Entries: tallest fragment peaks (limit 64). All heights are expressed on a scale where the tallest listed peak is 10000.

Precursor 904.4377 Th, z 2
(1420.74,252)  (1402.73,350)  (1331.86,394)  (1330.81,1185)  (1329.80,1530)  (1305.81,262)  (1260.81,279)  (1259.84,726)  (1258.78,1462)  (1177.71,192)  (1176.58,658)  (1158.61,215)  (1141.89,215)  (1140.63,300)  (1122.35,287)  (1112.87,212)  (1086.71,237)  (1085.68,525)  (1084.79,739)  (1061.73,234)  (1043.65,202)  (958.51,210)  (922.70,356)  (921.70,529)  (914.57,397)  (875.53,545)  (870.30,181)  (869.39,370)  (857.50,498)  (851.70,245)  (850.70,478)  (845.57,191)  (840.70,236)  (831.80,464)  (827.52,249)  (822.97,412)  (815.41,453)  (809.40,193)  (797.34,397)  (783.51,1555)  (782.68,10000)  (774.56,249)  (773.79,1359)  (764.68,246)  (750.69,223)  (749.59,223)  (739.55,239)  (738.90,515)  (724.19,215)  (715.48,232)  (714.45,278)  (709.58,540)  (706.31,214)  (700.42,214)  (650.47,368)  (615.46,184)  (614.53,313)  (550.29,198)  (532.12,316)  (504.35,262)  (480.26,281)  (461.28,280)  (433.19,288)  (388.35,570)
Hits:
- EDPHAC[Propionamide]YATVFDKLK (prob. 90%)
Mods: propionamide on C6
Molecular formula: C81H122N20O25S
Precursor error: -0.1 ppm
Share of listed intensity explained: 64%
Bonds covered: 10 of 14
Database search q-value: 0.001
Identified fragments: 388.35: y(3), 650.47: y(5), 749.59: y(6), 850.70: y(7), 921.70: y(8), 1084.79: y(9), 1258.78: y(10), 1329.80: y(11), 782.68: y(13)++, 550.29: b(5), 958.51: b(8), 1158.61: b(10), 1305.81: b(11), 1420.74: b(12), 773.79: y(13)-H2O++, 461.28: b(4)-H2O, 706.31: b(6)-H2O, 869.39: b(7)-H2O, 1140.63: b(10)-H2O, 1402.73: b(12)-H2O, 851.70: y(7) iso1, 870.30: b(7)-H2O iso1, 922.70: y(8) iso1, 1085.68: y(9) iso1, 1259.84: y(10) iso1, 1330.81: y(11) iso1

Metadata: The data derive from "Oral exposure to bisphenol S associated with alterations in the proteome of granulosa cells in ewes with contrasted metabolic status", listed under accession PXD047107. Material from Ovis aries was analysed. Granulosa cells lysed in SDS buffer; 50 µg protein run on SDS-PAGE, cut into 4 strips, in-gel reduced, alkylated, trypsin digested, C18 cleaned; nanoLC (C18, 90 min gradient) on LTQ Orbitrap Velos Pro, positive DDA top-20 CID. Conditions of this sample: strain: Ile-de-France; material: granulosa cells from preovulatory follicles; fraction: gel band 1. The digestion used trypsin. Source instrument: LTQ Orbitrap Velos. Fragments were measured at unit resolution, so match them within 0.5 m/z.